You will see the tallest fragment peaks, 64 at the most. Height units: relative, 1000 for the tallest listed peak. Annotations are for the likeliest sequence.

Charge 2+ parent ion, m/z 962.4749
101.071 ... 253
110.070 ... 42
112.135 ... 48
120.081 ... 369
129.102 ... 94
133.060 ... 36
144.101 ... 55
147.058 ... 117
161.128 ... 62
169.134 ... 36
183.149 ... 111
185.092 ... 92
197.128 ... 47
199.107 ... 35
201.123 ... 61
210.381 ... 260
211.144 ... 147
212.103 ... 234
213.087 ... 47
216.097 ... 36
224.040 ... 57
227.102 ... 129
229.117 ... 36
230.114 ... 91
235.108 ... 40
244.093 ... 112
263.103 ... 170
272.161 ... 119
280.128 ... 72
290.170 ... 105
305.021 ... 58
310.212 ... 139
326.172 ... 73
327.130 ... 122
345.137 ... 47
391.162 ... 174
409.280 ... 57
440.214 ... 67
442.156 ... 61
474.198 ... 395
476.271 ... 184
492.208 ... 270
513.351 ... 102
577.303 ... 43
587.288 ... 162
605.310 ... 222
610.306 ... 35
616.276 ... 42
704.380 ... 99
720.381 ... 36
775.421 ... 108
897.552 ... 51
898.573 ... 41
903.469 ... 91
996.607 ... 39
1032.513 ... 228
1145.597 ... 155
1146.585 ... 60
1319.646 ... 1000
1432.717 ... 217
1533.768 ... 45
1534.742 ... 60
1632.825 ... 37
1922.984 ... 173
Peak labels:
- 290.170: y2 +E[+14.0157]K
- 476.271: y4 +SV
- 605.310: y5 +E
- 704.380: y6 +V
- 775.421: y7 +A
- 903.469: y8 +Q
- 1032.513: y9 +E
- 1145.597: y10 +L
- 1432.717: y12 +IC[+71.0371]
- 1533.768: y13 +T
- 263.103: b2 +FD
- 391.162: b3 +Q
- 492.208: b4 +T
- 1319.646: b11
- 129.102: y1-18
- 272.161: y2-18
- 474.198: b4-18
- 587.288: b5-18
- 235.108: a2
- 201.123: int(VE-28)
- 212.103: int(QT-18)
- 216.097: int(DQ-28)
- 229.117: int(VE)
- 230.114: int(QT)
- 244.093: int(DQ)
- 327.130: int(DQT-18)
- 345.137: int(DQT)
- 101.071: Imm-Q
- 120.081: Imm-F
Potential peptides:
1) FDQTIC[+71.0371]LEQAVESVE[+14.0157]K	very low, 35%
2) FDQTIC[+71.0371]LEQAVESVEK[+14.0157]	very low, 5%
The peaks do not settle the modification site.

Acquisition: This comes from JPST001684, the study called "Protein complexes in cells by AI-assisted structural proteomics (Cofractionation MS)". Sampled organism(s): Bacillus subtilis subsp. subtilis str. 168. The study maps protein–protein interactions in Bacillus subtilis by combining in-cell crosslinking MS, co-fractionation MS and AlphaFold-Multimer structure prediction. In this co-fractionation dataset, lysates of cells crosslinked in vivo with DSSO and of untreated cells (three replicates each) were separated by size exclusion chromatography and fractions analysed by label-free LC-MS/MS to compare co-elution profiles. Sample details: strain: 168. The protease here was trypsin. Data were collected on Q Exactive.